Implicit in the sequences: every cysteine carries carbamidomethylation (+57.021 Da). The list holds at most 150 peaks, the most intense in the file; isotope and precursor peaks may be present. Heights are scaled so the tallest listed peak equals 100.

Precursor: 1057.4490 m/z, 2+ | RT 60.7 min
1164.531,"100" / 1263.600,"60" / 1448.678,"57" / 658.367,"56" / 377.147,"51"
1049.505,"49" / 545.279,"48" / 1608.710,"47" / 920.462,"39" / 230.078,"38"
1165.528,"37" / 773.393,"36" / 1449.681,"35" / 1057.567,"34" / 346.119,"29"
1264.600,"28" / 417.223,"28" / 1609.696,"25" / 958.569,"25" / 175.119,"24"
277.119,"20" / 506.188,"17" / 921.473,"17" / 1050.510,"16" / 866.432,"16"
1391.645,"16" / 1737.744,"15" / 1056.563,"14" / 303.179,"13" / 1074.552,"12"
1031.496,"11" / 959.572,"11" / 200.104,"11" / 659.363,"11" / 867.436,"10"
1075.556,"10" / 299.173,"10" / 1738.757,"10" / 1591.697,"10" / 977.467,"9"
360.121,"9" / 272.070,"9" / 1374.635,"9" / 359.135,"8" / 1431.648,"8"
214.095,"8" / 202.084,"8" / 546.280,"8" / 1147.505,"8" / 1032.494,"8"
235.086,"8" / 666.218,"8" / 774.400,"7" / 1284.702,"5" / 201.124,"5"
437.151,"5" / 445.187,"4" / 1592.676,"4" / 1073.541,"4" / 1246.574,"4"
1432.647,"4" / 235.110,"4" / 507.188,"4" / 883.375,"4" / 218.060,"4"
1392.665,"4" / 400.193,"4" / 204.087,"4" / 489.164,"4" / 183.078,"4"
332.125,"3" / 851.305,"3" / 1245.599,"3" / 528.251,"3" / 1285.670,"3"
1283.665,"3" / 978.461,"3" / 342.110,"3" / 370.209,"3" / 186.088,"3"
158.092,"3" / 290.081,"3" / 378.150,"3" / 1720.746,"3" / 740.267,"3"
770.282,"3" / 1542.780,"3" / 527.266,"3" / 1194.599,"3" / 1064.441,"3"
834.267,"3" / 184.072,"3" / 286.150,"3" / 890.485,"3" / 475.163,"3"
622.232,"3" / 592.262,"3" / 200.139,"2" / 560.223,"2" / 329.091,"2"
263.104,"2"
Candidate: NDFECGQVDEFDIQNQR (99%)
Elemental formula: C87H128N26O34S
Monoisotopic mass: 2112.8807 Da
Precursor mass error: +1.3 ppm
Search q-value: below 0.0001
Observed mass: 2112.883 Da
Interpreted peaks: y1 (175.119), y2 (303.179), y3 (417.223), y4 (545.279), y5 (658.367), y6 (773.393), y7 (920.462), y8 (1049.505), y9 (1164.531), y10 (1263.600), y11 (1391.645), y12 (1448.678), y13 (1608.710), y14 (1737.744), b2 (230.078), b3 (377.147), b4 (506.188), b5 (666.218), b7 (851.305), y1-NH3 (158.092), y2-NH3 (286.150), y3-NH3 (400.193), y4-NH3 (528.251), y8-H2O (1031.496), y9-NH3 (1147.505), y10-H2O (1245.599), y10-NH3 (1246.574), y11-NH3 (1374.635), y12-NH3 (1431.648), y13-NH3 (1591.697), y14-NH3 (1720.746), b3-H2O (359.135), b3-NH3 (360.121), b4-NH3 (489.164), b7-NH3 (834.267), a2 (202.084), int. GQ (186.088), int. CG (218.060), int. DF-CO (235.110), int. DF (263.104), int. EC-H2O (272.070), int. FE (277.119), int. EC (290.081), int. CGQ (346.119), int. FEC (437.151), int. CGQV (445.187), int. ECGQ (475.163), b3 isotope (378.150), b4 isotope (507.188), y4 isotope (546.280), y6 isotope (774.400), y7 isotope (921.473), y8-H2O isotope (1032.494), y8 isotope (1050.510), y9 isotope (1165.528), y10 isotope (1264.600), y12-NH3 isotope (1432.647), y12 isotope (1449.681), y14 isotope (1738.757)

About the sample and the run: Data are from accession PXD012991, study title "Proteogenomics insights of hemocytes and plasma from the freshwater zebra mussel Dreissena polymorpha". organism=Dreissena polymorpha. enzyme=trypsin. These spectra were measured on Q Exactive.